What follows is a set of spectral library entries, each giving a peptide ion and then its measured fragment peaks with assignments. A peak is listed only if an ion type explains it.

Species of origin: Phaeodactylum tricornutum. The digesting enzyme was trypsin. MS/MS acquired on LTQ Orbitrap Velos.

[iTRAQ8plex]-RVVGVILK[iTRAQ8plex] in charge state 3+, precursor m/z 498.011
129.102	9	internal VG-CO
157.097	8	internal VG
231.159	7	b1^2+
282.703	10	y2^2+
305.209	12	whole tag
330.228	7	b3^2+
358.738	18	b4^2+
408.272	85	b5^2+
451.315	100	y1
464.814	87	b6^2+
521.357	24	b7^2+
543.354	8	b2-NH3
564.398	78	y2
677.481	19	y3
699.443	14	b4-NH3
716.470	19	b4
787.542	23	a5
798.510	14	b5-NH3
815.537	64	b5
900.626	16	a6
928.621	41	b6
1013.714	7	a7
1041.708	14	b7
Match confidence: high

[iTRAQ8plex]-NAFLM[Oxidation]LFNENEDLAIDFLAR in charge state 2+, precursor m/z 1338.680
158.092	5	y1-NH3
175.119	32	y1
185.128	4	internal LA
229.130	8	y2-NH3
233.163	5	internal FL-CO
244.093	8	internal NE
246.156	6	y2
261.161	5	internal FL
342.217	5	y3-NH3
359.120	4	internal NED
359.241	7	y3
376.187	8	internal IDF
391.256	9	a1
419.253	81	b1
447.223	5	internal AIDF
462.295	26	a2
489.278	7	y4-NH3
490.289	55	b2
506.309	100	y4
609.363	39	a3
620.330	6	b3-NH3
621.339	12	y5
637.357	43	b3
722.447	6	a4
734.415	5	y6
750.441	24	b4
805.458	9	y7
833.481	15	b5-CH4SO
897.480	6	b5
918.543	57	y8
946.564	6	b6-CH4SO
1033.566	12	y9
1276.655	12	y11
1405.682	5	y12
1502.713	4	y13-NH3
1519.729	11	y13
1666.828	7	y14
1779.899	6	y15
Match confidence: high

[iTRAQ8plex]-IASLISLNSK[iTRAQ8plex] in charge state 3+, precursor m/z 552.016
173.128	25	internal SL-CO
183.112	7	internal SL-H2O
201.123	18	internal SL
305.209	16	whole tag
315.166	5	internal SLN
317.694	7	y3-H2O^2+
418.293	38	b1
451.315	37	y1
489.331	29	b2
520.333	6	y2-H2O
538.347	54	y2
558.352	44	b3-H2O
576.362	87	b3
634.381	9	y3-H2O
635.363	24	y3-NH3
652.390	74	y3
661.451	13	a4
671.436	34	b4-H2O
689.447	100	b4
748.446	8	y4-NH3
765.473	14	y4
802.530	28	b5
834.494	7	y5-H2O
835.479	16	y5-NH3
852.506	33	y5
871.552	45	b6-H2O
889.562	26	b6
Match confidence: high

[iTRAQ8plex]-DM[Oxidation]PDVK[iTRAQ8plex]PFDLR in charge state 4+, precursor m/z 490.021
175.119	7	y1
185.092	5	internal PD-CO
213.087	36	internal PD
288.203	77	y2
305.210	18	whole tag
324.179	30	y5^2+
360.155	7	internal PFD
403.231	6	y3
420.237	100	b1
474.021	34	p-CH4SO^4+
474.272	38	p-CH4SO^4+ iso1
503.277	7	b2-CH4SO
540.328	45	y6^2+
550.298	9	y4
567.273	61	b2
589.862	30	y7^2+
647.349	95	y5
655.864	13	b6^2+
695.901	77	y9^2+
744.455	11	internal PDVK[iTRAQ8plex]
779.352	19	b4
792.448	5	internal K[iTRAQ8plex]PFD
Match confidence: high

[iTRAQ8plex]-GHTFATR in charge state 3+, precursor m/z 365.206
110.071	100	Imm-H
112.087	2	Imm-R-NH3
158.092	6	y1-NH3
173.092	2	internal AT
175.119	20	y1
219.113	2	internal FA
221.128	10	internal TF-CO
239.114	2	internal HT
249.123	5	internal TF
250.148	27	b2^2+
259.139	11	y2-NH3
276.167	7	y2
291.667	11	b3-H2O^2+
300.672	13	b3^2+
320.160	3	internal TFA
330.176	6	y3-NH3
334.234	1	a1
347.203	34	y3
357.688	9	y6-H2O^2+
359.202	68	p-H2O^3+
362.230	95	b1
374.206	2	b4^2+
400.720	3	b5-H2O^2+
409.724	1	b5^2+
471.295	8	a2
477.246	3	y4-NH3
494.272	51	y4
499.290	9	b2
577.310	6	y5-H2O
595.320	48	y5
Match confidence: high